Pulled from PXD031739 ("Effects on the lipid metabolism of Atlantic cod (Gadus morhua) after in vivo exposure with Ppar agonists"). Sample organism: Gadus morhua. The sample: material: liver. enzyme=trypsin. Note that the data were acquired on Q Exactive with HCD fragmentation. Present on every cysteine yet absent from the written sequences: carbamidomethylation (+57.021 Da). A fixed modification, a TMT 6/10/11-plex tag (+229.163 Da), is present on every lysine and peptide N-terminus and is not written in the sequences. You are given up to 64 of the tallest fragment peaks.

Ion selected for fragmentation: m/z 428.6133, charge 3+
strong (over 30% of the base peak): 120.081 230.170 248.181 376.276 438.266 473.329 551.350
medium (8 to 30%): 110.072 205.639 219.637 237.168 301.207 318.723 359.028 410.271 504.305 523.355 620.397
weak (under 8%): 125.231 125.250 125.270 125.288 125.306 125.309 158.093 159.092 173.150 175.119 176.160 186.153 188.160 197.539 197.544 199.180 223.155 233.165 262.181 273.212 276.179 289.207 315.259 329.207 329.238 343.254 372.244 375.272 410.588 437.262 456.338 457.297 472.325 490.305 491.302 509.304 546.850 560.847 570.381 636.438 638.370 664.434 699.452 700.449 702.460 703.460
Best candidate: AHLIFPK
Probability correct: 0.95
Mods: only the fixed ones; Theoretical neutral mass: 1282.8167 Da; Mass error: +1.0 ppm; From protein: Ubiquitin-conjugating enzyme E2 G1 (ube2g1b, A0A8C4ZGL6); Location: 56-62; Order taken from the database: none
Ion assignments:
110.072 → imm(H)
120.081 → imm(F)
219.637 → b2^2
230.170 → tag ion
237.168 → y2^2
273.212 → a1
276.179 → b3^2
301.207 → b1
376.276 → y1
410.271 → a2
438.266 → b2
473.329 → y2
523.355 → a3
551.350 → b3
620.397 → y3
636.438 → a4
664.434 → b4